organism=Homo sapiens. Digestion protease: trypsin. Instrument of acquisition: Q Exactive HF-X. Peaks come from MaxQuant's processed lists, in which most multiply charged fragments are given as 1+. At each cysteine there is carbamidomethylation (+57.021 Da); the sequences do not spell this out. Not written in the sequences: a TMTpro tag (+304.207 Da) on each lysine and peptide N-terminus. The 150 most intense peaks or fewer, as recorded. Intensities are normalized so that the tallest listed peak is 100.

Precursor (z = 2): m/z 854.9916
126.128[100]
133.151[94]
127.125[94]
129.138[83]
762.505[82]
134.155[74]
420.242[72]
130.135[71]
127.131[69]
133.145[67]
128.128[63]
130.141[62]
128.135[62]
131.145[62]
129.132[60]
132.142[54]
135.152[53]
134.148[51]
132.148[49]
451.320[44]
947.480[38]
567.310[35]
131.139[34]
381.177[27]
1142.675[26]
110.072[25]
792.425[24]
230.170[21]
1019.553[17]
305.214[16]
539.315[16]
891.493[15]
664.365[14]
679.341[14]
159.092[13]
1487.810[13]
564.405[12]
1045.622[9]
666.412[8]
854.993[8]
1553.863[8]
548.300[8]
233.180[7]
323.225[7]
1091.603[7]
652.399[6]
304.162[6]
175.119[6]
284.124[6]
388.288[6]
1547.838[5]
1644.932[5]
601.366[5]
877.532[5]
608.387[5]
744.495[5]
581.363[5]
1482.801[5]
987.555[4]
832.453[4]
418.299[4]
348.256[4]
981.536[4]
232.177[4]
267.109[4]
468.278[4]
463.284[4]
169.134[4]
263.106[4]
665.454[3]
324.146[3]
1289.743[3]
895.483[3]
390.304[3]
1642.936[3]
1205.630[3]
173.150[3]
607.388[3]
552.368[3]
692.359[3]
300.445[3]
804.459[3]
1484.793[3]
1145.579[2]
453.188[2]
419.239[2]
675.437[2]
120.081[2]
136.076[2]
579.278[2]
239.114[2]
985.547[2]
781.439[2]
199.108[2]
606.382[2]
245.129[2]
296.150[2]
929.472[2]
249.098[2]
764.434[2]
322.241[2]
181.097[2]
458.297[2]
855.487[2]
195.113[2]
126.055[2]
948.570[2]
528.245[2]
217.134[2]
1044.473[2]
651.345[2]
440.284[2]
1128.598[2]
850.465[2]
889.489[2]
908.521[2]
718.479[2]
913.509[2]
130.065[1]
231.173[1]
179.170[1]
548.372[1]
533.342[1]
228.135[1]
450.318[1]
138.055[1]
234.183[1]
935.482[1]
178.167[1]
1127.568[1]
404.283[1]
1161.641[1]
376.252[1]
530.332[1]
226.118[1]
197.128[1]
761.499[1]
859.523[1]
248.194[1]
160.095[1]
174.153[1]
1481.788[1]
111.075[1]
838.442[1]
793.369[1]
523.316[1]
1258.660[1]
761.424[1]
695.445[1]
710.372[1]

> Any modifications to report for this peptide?
No, nothing to report.

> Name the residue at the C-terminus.
Lysine, i.e. K.

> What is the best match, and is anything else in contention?
DFPPADPTIK, probability 99%

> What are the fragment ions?
451.320 -> y1, 564.405 -> y2, 665.454 -> y3, 762.505 -> y4, 877.532 -> y5, 948.570 -> y6, 1045.622 -> y7, 523.316 -> y7²⁺, 1142.675 -> y8, 1289.743 -> y9, 420.242 -> b1, 567.310 -> b2, 664.365 -> b3, 832.453 -> b5, 947.480 -> b6, 1145.579 -> b8, 1258.660 -> b9, 744.495 -> y4-H2O, 859.523 -> y5-H2O, 929.472 -> b6-H2O, 1127.568 -> b8-H2O, 539.315 -> a2, 804.459 -> a5, 854.993 -> precursor²⁺, 181.097 -> internal-PT-H2O, 195.113 -> internal-PP, 199.108 -> internal-PT, 217.134 -> internal-FP-CO, 245.129 -> internal-FP, 284.124 -> internal-PAD, 381.177 -> internal-PPAD, 579.278 -> internal-PPADPT, 120.081 -> Imm-F, 305.214 -> intact tag, 126.128 -> reporter, 127.125 -> reporter, 127.131 -> reporter, 128.128 -> reporter, 128.135 -> reporter, 129.132 -> reporter, 129.138 -> reporter, 130.135 -> reporter, 130.141 -> reporter, 131.139 -> reporter, 131.145 -> reporter, 132.142 -> reporter, 132.148 -> reporter, 133.145 -> reporter, 133.151 -> reporter, 134.148 -> reporter, 134.155 -> reporter, 135.152 -> reporter, 855.487 -> precursor²⁺ M+1

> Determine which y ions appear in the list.
y1, y2, y3, y4, y5, y6, y7, y8 and y9.

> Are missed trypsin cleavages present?
Zero missed sites.